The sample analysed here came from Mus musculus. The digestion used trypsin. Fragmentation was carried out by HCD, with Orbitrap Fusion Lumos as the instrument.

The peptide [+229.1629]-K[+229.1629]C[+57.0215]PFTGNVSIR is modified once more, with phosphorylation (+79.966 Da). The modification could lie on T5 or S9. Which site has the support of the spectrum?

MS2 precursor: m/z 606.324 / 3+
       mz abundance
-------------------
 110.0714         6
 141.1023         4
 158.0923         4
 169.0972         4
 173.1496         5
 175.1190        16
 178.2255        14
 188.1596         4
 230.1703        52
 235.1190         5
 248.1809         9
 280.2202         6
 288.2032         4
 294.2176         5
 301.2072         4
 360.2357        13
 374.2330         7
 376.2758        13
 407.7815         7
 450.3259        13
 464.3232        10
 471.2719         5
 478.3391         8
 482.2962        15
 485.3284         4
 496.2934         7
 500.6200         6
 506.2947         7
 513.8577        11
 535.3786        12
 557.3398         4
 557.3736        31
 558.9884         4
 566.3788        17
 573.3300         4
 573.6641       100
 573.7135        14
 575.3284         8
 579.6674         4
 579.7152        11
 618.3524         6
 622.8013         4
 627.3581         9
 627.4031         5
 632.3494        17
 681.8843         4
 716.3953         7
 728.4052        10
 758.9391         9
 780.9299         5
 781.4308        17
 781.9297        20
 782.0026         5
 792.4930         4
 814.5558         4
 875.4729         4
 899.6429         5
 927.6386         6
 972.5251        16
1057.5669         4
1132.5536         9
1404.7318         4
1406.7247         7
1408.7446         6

The modified residue is S9: [+229.1629]-K[+229.1629]C[+57.0215]PFTGNVS[+79.9663]IR. The observation of b6++ at 575.3284, b7++ at 632.3494 and b8++ at 681.8843 is consistent with S9 and inconsistent with T5.

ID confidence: confident, 99%
Fragment assignments:
mz,ion
158.0923,y1-NH3
175.1190,y1
230.1703,whole tag
288.2032,y2
294.2176,b1++
374.2330,b2++
496.2934,b4++
573.6641,prec-H3PO4+++
575.3284,b6++
627.3581,y6-H3PO4
632.3494,b7++
681.8843,b8++
716.3953,b9-H3PO4++
728.4052,y7-H3PO4
875.4729,y8-H3PO4
972.5251,y9-H3PO4
1132.5536,y10-H3PO4